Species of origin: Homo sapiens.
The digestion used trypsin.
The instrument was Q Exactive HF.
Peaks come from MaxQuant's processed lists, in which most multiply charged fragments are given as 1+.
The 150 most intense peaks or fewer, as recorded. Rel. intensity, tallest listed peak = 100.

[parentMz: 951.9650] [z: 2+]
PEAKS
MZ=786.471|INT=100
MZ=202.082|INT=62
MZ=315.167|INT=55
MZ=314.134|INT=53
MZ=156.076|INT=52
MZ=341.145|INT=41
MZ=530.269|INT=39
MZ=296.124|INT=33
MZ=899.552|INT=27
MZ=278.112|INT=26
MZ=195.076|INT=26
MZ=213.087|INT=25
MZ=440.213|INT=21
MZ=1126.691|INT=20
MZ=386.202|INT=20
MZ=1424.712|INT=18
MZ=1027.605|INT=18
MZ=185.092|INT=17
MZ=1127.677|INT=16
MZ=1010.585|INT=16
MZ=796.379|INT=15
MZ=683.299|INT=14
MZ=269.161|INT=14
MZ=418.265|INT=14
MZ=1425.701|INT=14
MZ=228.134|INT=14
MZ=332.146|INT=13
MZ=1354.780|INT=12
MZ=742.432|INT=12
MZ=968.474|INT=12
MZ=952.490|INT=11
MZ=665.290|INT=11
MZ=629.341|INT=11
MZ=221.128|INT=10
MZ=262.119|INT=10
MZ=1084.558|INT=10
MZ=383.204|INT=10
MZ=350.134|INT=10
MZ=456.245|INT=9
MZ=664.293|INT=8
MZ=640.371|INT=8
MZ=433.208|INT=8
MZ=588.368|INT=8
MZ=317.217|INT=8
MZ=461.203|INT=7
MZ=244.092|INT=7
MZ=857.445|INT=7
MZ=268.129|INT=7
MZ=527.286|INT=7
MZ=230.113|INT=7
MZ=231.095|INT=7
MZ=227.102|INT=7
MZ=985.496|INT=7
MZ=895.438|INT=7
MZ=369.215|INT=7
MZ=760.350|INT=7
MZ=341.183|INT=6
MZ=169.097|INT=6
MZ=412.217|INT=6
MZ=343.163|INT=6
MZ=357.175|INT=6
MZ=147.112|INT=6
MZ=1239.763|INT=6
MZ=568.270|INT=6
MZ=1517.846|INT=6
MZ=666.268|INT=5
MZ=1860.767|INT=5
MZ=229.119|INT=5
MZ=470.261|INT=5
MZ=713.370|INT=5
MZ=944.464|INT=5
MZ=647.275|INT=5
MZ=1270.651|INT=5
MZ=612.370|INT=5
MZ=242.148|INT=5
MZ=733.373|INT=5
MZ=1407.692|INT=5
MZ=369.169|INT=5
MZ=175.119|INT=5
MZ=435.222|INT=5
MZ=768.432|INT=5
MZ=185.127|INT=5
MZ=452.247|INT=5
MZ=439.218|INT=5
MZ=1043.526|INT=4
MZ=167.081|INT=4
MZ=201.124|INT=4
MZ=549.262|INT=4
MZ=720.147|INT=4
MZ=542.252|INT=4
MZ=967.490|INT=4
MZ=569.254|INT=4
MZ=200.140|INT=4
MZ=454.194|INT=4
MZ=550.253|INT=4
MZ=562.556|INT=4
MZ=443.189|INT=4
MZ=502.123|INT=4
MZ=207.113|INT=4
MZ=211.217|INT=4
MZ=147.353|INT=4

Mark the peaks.
156.076 = y1, 269.161 = y2, 383.204 = y3, 530.269 = y4, 629.341 = y5, 742.432 = y6, 857.445 = y7, 985.496 = y8, 1084.558 = y9, 1424.712 = y12, 231.095 = b2, 332.146 = b3, 967.490 = y8-H2O, 968.474 = y8-NH3, 1407.692 = y12-NH3, 213.087 = b2-H2O, 314.134 = b3-H2O, 461.203 = b4-H2O, 341.145 = internal-PDQ, 343.163 = internal-DQV, 357.175 = internal-QDL, 440.213 = internal-PDQV, 456.245 = internal-VQDL, 568.270 = internal-PDQVQ, 683.299 = internal-PDQVQD

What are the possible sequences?
ETTFPDQVQDLVFNLH
Confidence: secure

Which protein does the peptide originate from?
Dedicator of cytokinesis protein 7 (DOCK7, Q96N67), residues 1635 to 1650.

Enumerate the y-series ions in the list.
y1, y2, y3, y4, y5, y6, y7, y8, y9 and y12.

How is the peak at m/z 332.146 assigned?
m/z 332.146 represents b3, namely the first 3 residues (ETT), charge 1+.